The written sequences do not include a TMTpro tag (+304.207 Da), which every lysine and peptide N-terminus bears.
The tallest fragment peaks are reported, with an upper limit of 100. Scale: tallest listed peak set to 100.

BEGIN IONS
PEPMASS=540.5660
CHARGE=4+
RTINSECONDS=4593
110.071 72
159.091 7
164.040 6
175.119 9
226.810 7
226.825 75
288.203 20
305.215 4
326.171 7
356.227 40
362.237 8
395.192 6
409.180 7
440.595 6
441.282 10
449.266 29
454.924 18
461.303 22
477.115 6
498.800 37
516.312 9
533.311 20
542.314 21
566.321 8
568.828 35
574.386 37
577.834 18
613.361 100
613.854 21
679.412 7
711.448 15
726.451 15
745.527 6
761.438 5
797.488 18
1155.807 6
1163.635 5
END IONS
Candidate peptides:
#1 GVIHWVSAAHALPVEIR: 0.99
PTMs: only the fixed ones
Chemical formula: C94[13C]7H160N26[15N]2O24
Theoretical neutral mass: 2158.2336 Da
Precursor mass error: +0.6 ppm
Matched intensity: 76%
Backbone bonds with an ion: 14 of 16
Measured neutral mass: 2158.235 Da
Stretches of unproven order: A9-H10, V14-E15
Assigned peaks: 175.12: y1+, 288.20: y2+, 516.31: y4+, 613.36: y5+, 726.45: y6+, 797.49: y7+, 362.24: b1+, 461.30: b2+, 574.39: b3+, 711.45: b4+, 356.23: b4++, 449.27: b5++, 498.80: b6++, 542.31: b7++, 577.83: b8++, 454.92: b10+++, 533.31: b7-H2O++, 568.83: b8-H2O++, 326.17: PVE internal, 110.07: H immonium, 159.09: W immonium, 305.22: tag ion

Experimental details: For digestion, trypsin was used. The measurements were made on Orbitrap Fusion Lumos.